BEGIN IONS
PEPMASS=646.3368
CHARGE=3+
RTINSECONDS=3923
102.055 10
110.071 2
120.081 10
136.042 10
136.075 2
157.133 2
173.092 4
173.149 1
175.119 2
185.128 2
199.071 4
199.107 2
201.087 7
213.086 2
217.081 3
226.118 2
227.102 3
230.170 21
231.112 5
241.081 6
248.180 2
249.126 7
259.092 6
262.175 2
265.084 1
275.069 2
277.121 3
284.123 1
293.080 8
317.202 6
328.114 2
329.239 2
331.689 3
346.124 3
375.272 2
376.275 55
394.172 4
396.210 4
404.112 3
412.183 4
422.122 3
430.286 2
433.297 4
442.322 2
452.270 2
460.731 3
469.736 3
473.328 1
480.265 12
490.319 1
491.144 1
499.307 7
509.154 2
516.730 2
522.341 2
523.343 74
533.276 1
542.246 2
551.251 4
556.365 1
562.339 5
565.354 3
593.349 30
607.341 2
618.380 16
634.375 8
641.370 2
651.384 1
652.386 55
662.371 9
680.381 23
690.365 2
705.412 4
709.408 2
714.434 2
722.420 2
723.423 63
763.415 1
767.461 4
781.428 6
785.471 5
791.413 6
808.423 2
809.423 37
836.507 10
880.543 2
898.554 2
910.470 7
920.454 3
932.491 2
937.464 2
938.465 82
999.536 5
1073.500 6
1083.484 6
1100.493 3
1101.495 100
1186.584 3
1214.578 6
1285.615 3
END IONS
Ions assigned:
| m/z | ion |
|---|---|
| 102.055 | immonium E |
| 120.081 | immonium F |
| 136.075 | immonium Y |
| 157.133 | int IA-CO |
| 173.092 | int AE-CO |
| 185.128 | int IA |
| 199.071 | int SE-H2O |
| 201.087 | int AE |
| 217.081 | int SE |
| 230.170 | whole tag |
| 241.081 | int EE-H2O |
| 249.126 | int M[Dioxidation]I-CO |
| 259.092 | int EE |
| 262.175 | y2++ |
| 265.084 | int EM[Dioxidation]-CO |
| 275.069 | int EM[Dioxidation]-H2O |
| 277.121 | int M[Dioxidation]I |
| 293.080 | int EM[Dioxidation] |
| 317.202 | b1 |
| 328.114 | int SEE-H2O |
| 346.124 | int SEE |
| 376.275 | y1 |
| 404.112 | int EEM[Dioxidation]-H2O |
| 422.122 | int EEM[Dioxidation] |
| 452.270 | a2 |
| 480.265 | b2 |
| 509.154 | int SEEM[Dioxidation] |
| 523.343 | y2 |
| 565.354 | a3 |
| 593.349 | b3 |
| 634.375 | y3-H2O |
| 652.386 | y3 |
| 662.371 | b4-H2O |
| 680.381 | b4 |
| 705.412 | y4-H2O |
| 723.423 | y4 |
| 781.428 | a5 |
| 791.413 | b5-H2O |
| 809.423 | b5 |
| 836.507 | y5 |
| 910.470 | a6 |
| 920.454 | b6-H2O |
| 938.465 | b6 |
| 999.536 | y6 |
| 1073.500 | a7 |
| 1083.484 | b7-H2O |
| 1101.495 | b7 |
| 1186.584 | a8 |
| 1214.578 | b8 |
| 1285.615 | b9 |
Likeliest peptide: [TMT6plex]-SYLSEEM[Dioxidation]IAEFK[TMT6plex] - 90%
Mods: a TMT 6/10/11-plex tag on the N-terminus, dioxidation on M7 and a TMT 6/10/11-plex tag on K12
Monoisotopic mass: 1935.9905 Da
Matched intensity: 83%
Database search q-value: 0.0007
Taxon: Mus musculus
Observed mass: 1935.989 Da
Stretches of unproven order: none

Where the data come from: The sample derives from Mus musculus. Tissue proteins extracted, trypsin digested, TMT 10-plex labeled and pooled; acetyl-lysine immunoaffinity enrichment, then TiO2 phosphopeptide enrichment of flow-through; 2D nanoLC-MS/MS on Dionex UltiMate 3000 with Orbitrap Fusion Lumos, MS2 quantification. The sample: strain: C57BL/6J; material: quadriceps muscle; extract: TiO2 phosphopeptide enrichment (acetyl-lysine flow-through); sex: female; mixed groups: young, aged, aged + Corylin, pooled reference. Proteins were subjected to digestion with trypsin. MS used: Orbitrap Fusion Lumos.